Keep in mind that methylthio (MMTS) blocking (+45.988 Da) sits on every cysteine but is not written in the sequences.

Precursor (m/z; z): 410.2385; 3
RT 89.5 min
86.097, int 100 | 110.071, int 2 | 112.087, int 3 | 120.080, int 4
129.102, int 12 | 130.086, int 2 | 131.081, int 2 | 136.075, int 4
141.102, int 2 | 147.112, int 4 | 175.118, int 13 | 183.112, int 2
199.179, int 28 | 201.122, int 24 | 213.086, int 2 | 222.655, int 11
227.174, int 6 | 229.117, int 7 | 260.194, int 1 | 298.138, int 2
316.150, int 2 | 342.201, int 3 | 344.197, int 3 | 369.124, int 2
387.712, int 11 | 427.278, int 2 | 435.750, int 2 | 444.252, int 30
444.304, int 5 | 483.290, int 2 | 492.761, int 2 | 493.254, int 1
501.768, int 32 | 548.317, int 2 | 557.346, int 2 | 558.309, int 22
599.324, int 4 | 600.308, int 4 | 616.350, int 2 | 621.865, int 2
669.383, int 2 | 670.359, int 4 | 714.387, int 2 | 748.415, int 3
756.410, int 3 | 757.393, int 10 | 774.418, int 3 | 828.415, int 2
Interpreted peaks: {"175.12": "y1", "444.30": "y3", "222.66": "y3 2+", "616.35": "y5", "344.20": "y6 2+", "774.42": "y7", "387.71": "y7 2+", "444.25": "y8 2+", "501.77": "y9 2+", "558.31": "y10 2+", "227.17": "b2", "342.20": "b3", "427.28": "y3-NH3", "599.32": "y5-NH3", "670.36": "y6-NH3", "756.41": "y7-H2O", "757.39": "y7-NH3", "492.76": "y9-H2O 2+", "493.25": "y9-NH3 2+", "199.18": "a2", "183.11": "int(IS-H2O)", "201.12": "int(IS)", "229.12": "int(LD)", "298.14": "int(DIS-H2O)", "316.15": "int(DIS)", "86.10": "imm(L/I)", "112.09": "imm(R-NH3)"}
Candidate sequences:
1. ILDISAGDLRR [high, 99%]
Mods: none
Molecular formula: C52H93N17O17

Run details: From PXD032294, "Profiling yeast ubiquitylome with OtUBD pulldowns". Source species: Saccharomyces cerevisiae. Sample conditions: material: whole cell lysate, affinity pulldown eluate; medium: YPD; time: mid-exponential phase. The digest was prepared with trypsin. The peptides were measured on Q Exactive.